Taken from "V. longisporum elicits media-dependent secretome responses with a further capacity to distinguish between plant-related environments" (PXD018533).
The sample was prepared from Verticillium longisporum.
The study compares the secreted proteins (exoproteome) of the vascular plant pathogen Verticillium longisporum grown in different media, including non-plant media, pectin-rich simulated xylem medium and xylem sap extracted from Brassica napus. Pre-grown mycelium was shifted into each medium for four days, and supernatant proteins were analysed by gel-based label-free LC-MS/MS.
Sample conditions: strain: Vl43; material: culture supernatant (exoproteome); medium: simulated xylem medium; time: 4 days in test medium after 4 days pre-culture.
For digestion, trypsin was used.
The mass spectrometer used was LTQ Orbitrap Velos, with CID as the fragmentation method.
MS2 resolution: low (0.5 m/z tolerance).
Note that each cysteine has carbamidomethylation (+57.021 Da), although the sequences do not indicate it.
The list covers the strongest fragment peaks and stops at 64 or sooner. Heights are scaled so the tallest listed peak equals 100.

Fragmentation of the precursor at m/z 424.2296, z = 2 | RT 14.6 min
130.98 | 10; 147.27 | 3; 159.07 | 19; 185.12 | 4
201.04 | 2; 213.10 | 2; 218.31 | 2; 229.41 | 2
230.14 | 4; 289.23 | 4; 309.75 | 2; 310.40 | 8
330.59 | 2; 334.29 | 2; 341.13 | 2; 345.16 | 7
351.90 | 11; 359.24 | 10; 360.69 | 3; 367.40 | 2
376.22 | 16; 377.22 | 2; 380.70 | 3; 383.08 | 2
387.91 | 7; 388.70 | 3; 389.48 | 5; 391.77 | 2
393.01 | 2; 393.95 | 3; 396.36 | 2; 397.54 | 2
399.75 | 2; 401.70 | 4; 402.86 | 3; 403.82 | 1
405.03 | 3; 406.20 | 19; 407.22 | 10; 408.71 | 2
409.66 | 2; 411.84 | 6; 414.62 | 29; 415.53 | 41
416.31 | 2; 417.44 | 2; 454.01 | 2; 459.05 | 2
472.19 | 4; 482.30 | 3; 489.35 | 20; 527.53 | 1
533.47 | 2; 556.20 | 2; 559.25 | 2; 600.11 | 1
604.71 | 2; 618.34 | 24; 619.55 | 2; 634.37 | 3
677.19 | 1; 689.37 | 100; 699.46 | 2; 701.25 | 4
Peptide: SAAEISAAK
Estimated probability: 0.99
Modifications: none
Theoretical neutral mass: 846.4447 Da
Precursor mass error: -0.1 ppm
Share of listed intensity explained: 60%
Bonds covered: 7 of 8
Measured neutral mass: 846.445 Da
Labelled peaks: 289.23 [y3], 376.22 [y4], 489.35 [y5], 618.34 [y6], 689.37 [y7], 345.16 [y7^2], 380.70 [y8^2], 159.07 [b2], 230.14 [b3], 472.19 [b5], 559.25 [b6], 701.25 [b8], 201.04 [y2-17], 130.98 [a2], 359.24 [b4 or y4-17], 415.53 [prec-18^2], 377.22 [y4 isotope]